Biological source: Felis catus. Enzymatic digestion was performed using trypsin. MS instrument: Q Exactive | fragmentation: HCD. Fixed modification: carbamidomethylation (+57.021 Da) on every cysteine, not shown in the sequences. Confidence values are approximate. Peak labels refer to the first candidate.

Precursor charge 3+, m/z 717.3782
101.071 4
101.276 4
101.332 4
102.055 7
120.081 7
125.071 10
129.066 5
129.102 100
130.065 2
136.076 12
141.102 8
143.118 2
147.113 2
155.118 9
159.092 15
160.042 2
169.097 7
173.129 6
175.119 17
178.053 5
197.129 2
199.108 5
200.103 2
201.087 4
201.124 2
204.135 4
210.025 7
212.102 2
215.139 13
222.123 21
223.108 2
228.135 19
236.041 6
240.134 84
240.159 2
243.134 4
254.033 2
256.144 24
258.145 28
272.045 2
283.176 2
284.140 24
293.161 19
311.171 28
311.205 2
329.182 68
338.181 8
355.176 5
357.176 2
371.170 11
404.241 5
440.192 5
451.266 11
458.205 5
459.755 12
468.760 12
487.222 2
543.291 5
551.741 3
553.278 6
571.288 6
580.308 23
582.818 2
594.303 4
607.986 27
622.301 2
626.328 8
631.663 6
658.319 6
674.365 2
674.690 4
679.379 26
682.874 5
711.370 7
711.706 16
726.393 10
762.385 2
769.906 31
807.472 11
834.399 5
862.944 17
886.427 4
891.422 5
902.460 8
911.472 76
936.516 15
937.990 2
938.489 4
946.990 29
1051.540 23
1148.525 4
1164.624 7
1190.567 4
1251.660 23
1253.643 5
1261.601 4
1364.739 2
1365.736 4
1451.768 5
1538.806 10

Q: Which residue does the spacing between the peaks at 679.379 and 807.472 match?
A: The gap comes to 128.093. The residue that fits is lysine (K), residue mass 128.095.

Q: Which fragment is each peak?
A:
m/z 175.119: y1 +R
m/z 338.181: y2 +Y
m/z 451.266: y3 +L
m/z 580.308: y4 +E
m/z 679.379: y5 +V
m/z 807.472: y6 +K
m/z 404.241: y6(2+)
m/z 936.516: y7 +E
m/z 468.760: y7(2+)
m/z 1051.540: y8 +D
m/z 1164.624: y9 +I
m/z 582.818: y9(2+)
m/z 1251.660: y10 +S
m/z 626.328: y10(2+)
m/z 1364.739: y11 +L
m/z 682.874: y11(2+)
m/z 1451.768: y12 +S
m/z 726.393: y12(2+)
m/z 1538.806: y13 +S
m/z 769.906: y13(2+)
m/z 862.944: y14(2+) +W
m/z 911.472: y15(2+) +P
m/z 607.986: y15(3+)
m/z 946.990: y16(2+) +A
m/z 631.663: y16(3+)
m/z 258.145: b2 +EK
m/z 329.182: b3 +A
m/z 459.755: y7-H2O(2+)
m/z 674.365: y11-NH3(2+)
m/z 902.460: y15-H2O(2+)
m/z 937.990: y16-H2O(2+)
m/z 240.134: b2-H2O
m/z 311.171: b3-H2O
m/z 594.303: b5-H2O
m/z 102.055: a1
m/z 711.370: parent-H2O(3+)
m/z 711.706: parent-NH3(3+)
m/z 141.102: int(AP-CO)
m/z 169.097: int(AP)
m/z 173.129: int(SL-CO)
m/z 201.124: int(SL)
m/z 215.139: int(EL-CO)
m/z 243.134: int(EL)
m/z 256.144: int(PW-CO)
m/z 284.140: int(PW)
m/z 355.176: int(APW)
m/z 371.170: int(PWS)
m/z 458.205: int(PWSS)
m/z 571.288: int(PWSSL)
m/z 658.319: int(PWSSLS)
m/z 136.076: imm(Y)
m/z 159.092: imm(W)
m/z 938.489: y16-H2O(2+) M+1

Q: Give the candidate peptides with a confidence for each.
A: EKAPWSSLSIDEKVELYR
Confidence: 0.99